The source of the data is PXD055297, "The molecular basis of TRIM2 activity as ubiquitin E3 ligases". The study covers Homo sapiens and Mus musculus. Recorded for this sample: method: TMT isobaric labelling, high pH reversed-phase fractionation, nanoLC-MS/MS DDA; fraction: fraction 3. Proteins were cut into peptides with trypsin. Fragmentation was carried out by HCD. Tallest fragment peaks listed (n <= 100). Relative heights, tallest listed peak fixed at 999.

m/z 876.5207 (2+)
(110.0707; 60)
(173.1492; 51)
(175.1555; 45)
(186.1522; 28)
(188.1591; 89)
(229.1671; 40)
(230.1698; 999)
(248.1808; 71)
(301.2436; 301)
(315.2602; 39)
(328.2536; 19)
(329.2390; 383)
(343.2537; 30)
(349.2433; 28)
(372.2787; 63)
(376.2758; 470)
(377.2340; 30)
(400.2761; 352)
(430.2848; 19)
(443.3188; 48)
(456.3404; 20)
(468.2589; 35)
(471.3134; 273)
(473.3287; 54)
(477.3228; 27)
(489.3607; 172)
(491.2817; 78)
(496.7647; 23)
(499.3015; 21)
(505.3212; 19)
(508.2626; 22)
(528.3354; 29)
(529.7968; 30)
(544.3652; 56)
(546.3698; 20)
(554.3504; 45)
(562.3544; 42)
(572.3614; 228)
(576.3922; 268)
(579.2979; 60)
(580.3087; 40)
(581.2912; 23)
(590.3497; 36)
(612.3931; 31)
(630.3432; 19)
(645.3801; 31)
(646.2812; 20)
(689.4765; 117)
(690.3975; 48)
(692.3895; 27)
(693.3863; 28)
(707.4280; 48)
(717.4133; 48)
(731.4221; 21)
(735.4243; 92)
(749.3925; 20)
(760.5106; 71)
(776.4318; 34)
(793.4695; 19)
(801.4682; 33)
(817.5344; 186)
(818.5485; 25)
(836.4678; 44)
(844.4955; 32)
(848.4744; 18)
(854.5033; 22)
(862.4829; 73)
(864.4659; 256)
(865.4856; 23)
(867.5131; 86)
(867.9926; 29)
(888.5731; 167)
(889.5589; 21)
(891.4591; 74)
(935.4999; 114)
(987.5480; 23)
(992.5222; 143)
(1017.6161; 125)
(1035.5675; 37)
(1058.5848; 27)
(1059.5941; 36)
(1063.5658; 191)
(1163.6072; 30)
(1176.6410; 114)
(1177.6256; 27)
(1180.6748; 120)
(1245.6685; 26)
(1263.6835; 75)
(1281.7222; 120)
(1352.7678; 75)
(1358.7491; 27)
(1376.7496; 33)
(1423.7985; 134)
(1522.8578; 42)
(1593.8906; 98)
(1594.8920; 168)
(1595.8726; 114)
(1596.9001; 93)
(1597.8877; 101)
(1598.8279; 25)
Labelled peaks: tag ion at 230.1698, y1 at 376.2758, b1 at 329.2390, b2 at 400.2761, a1 at 301.2436, b3 at 471.3134, y3 at 576.3922, b6 at 864.4659, b4 at 572.3614, b9 at 1063.5658, y6 at 817.5344, y2 at 489.3607, y7 at 888.5731, b8 at 992.5222, y12 at 1423.7985, y8 at 1017.6161, y9 at 1180.6748, y10 at 1281.7222, y4 at 689.4765, b10 at 1176.6410, b7 at 935.4999, b5 at 735.4243, precursor-H2O^2+ at 867.5131, y11 at 1352.7678, b11 at 1263.6835, y5 at 760.5106, a2 at 372.2787, a4 at 544.3652, a3 at 443.3188, a5 at 707.4280, b5-H2O at 717.4133, b4-H2O at 554.3504, a6 at 836.4678, a9 at 1035.5675, b12-H2O at 1358.7491, b11-H2O at 1245.6685
Candidates: {"[+229.1629]-VAATYEAGALSLK[+229.1629]": "99%"}
PTMs: a TMT 6/10/11-plex tag on the N-terminus and a TMT 6/10/11-plex tag on K13 | Molecular formula: C74[13C]8H136N16[15N]2O23 | Matched intensity: 70% | Backbone bonds with an ion: 12 of 12 | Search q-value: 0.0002
Another precursor seems to contribute: [+229.1629]-FNVWDTAGQEK[+229.1629] (2+), giving b2 at 491.2817, y2 at 505.3212, b3 at 590.3497, y4 at 690.3975, b4 at 776.4318, y6 at 862.4829, b5 at 891.4591